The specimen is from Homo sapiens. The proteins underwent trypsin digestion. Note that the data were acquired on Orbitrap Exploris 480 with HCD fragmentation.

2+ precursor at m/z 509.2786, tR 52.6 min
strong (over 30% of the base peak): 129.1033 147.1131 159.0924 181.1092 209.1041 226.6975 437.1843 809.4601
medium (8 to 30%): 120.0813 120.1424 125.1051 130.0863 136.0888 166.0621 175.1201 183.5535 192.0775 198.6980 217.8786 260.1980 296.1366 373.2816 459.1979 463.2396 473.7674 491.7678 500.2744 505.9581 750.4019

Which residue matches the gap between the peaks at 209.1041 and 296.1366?
A difference of 87.0325 is observed; it matches serine (S), residue mass 87.0320.

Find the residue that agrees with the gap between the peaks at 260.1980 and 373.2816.
Gap 113.0836: leucine or isoleucine (L/I), residue mass 113.0841.

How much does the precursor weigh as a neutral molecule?
A neutral mass of 1016.543 Da follows from (m/z − 1.00728) × 2.

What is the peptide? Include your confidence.
AHSYWLLK
P(correct): 99%
Alternative assignments: n/a

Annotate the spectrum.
[(147.1131, "y1+"), (260.1980, "y2+"), (373.2816, "y3+"), (809.4601, "y6+"), (473.7674, "y7++"), (209.1041, "b2+"), (296.1366, "b3+"), (459.1979, "b4+"), (129.1033, "y1-H2O+"), (130.0863, "y1-NH3+"), (181.1092, "a2+"), (500.2744, "parent-H2O++"), (437.1843, "internal SYW"), (463.2396, "internal YWL"), (159.0924, "Imm-W")]

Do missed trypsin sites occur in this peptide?
No missed cleavages.